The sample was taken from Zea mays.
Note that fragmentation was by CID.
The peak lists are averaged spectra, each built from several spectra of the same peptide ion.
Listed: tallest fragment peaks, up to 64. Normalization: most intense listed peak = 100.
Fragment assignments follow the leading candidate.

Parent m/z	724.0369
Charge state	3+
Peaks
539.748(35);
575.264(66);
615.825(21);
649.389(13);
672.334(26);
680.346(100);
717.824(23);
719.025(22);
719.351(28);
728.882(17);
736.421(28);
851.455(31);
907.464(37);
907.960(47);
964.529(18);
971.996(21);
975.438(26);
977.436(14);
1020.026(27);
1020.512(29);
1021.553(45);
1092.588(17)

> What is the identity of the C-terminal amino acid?
R, arginine.

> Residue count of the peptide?
19 residues.

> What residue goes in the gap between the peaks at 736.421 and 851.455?
Delta = 115.034; match: aspartate (D) (residue mass 115.027).

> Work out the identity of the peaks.
| m/z | ion |
|---|---|
| 649.389 | y5 |
| 736.421 | y6 +S |
| 851.455 | y7 +D |
| 964.529 | y8 +L |
| 1021.553 | y9 +G |
| 1092.588 | y10 +A |
| 672.334 | y12^2 +NH |
| 728.882 | y13^2 +I |
| 907.464 | y16^2 +DEL |
| 1020.026 | y18^2 +PQ |
| 680.346 | y18^3 |
| 539.748 | b9^2 |
| 575.264 | b10^2 +A |
| 717.824 | b13^2 +GLD |
| 907.960 | y16^2 13C |
| 1020.512 | y18^2 13C |

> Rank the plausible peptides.
MPQDELINHAGLDSVVYLR
Certainty: 0.99